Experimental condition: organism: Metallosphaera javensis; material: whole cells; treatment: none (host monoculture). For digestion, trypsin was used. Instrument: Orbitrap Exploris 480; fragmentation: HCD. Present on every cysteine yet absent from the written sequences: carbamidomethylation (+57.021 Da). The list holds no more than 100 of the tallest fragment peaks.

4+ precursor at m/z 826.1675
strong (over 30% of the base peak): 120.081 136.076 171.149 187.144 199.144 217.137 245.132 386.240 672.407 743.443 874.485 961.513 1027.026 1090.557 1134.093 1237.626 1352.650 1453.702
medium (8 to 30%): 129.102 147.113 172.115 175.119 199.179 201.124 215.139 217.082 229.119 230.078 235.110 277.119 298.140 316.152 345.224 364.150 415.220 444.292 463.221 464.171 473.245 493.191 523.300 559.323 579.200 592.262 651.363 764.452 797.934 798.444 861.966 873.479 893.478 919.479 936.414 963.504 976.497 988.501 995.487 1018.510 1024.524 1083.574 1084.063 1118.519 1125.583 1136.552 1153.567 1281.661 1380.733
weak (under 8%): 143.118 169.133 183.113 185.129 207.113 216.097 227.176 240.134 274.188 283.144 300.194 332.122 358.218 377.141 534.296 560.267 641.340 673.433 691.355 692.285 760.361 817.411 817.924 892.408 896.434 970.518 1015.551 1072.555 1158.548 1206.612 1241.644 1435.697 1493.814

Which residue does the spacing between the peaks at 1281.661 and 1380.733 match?
The gap amounts to 99.072; the matching residue is valine (V) at residue mass 99.068.

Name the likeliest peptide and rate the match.
MLIDSFNDVTITNDGATIVKEMEIQHPAAK (near certain)

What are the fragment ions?
y1 147.11
y4 386.24
y5 523.30
y6 651.36
y7 764.45
y8 893.48
y9 1024.52
y10 1153.57
y11 1281.66
y11(2+) 641.34
y12 1380.73
y13 1493.81
y14(2+) 797.93
y16(2+) 861.97
y17(2+) 919.48
y18(2+) 976.50
y19(2+) 1027.03
y20(2+) 1083.57
y21(2+) 1134.09
b2 245.13
b3 358.22
b4 473.25
b5 560.27
b8 936.41
y1-18 129.10
y2-17 201.12
y19-17(2+) 1018.51
y21-17(2+) 1125.58
b10-18 1118.52
a2 217.14
PAA internal 240.13
IDS-18 internal 298.14
IDS internal 316.15
IDSF internal 463.22
immonium F 120.08

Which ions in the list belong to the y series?
y1, y4, y5, y6, y7, y8, y9, y10, y11, y12, y13, y14, y16, y17, y18, y19, y20 and y21.

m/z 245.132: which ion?
Ion: b2. m/z: 245.132. Corresponds to the first 2 residues (ML), charge 1+.

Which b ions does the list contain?
b2, b3, b4, b5 and b8.